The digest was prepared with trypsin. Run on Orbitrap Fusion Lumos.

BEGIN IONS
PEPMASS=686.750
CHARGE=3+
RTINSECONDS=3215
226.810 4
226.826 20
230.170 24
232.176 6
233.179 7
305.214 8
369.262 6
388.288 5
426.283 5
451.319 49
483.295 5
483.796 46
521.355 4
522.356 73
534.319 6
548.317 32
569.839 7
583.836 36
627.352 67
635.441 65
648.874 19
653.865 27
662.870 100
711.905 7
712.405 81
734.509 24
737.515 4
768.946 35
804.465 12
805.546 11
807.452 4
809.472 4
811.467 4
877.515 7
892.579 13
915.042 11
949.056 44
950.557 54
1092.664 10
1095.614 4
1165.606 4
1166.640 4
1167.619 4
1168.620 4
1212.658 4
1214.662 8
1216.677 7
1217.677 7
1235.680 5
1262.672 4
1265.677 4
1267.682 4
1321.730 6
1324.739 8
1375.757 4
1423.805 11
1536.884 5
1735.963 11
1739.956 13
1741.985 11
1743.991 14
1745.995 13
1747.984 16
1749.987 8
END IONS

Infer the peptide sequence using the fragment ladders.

In neutral form, the 3+ precursor at m/z 686.750 has a mass of 2057.228 Da.

Series: y; read from: C-terminus; start: water plus a proton (19.018):
y1 451.319: +432.301 = K(+304.21)
y2 522.356: +71.037 = A
y3 635.441: +113.085 = L/I
y4 734.509: +99.068 = V
y5 805.546: +71.037 = A
y6 892.579: +87.033 = S
y8 1092.664: +200.085 = possibly A + E
y10 1321.730: +229.066 = possibly D + N
What remains between the final y ion and the whole peptide (MH+)? 736.51 = K(+304.21) with the terminal +304.21

b-ion series, N-terminus onward, starting at 1.007 (a proton):
b1 737.515: +736.508 = K(+304.21) with the terminal +304.21
b(n) 1324.739: +587.224 = an open gap
b(n) 1423.805: +99.066 = V
b(n) 1536.884: +113.079 = L/I
MH+ minus water minus the last b ion: 503.34 = possibly A + K(+304.21)

The steps fix [+304.2071]-K[+304.2071][gap 229.066][gap 200.085]SAVLAK[+304.2071], where a mass stands for residues that they leave open. L stands for leucine or isoleucine, which have the same mass.

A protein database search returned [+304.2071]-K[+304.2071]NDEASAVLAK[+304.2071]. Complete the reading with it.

229.066: ND, 229.070 by calculation
200.085: EA, 200.080 by calculation
The whole peptide comes to 2057.230 Da, against 2057.228 measured.

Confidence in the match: very strong, 99%
Ion assignments: 451.319 y1, 522.356 y2, 635.441 y3, 734.509 y4, 805.546 y5, 892.579 y6, 1092.664 y8, 1321.730 y10, 737.515 b1, 369.262 b1 2+, 426.283 b2 2+, 483.796 b3 2+, 548.317 b4 2+, 583.836 b5 2+, 627.352 b6 2+, 1324.739 b7, 662.870 b7 2+, 1423.805 b8, 712.405 b8 2+, 1536.884 b9, 768.946 b9 2+, 804.465 b10 2+, 1235.680 b6-H2O, 653.865 b7-H2O 2+, 305.214 tag ion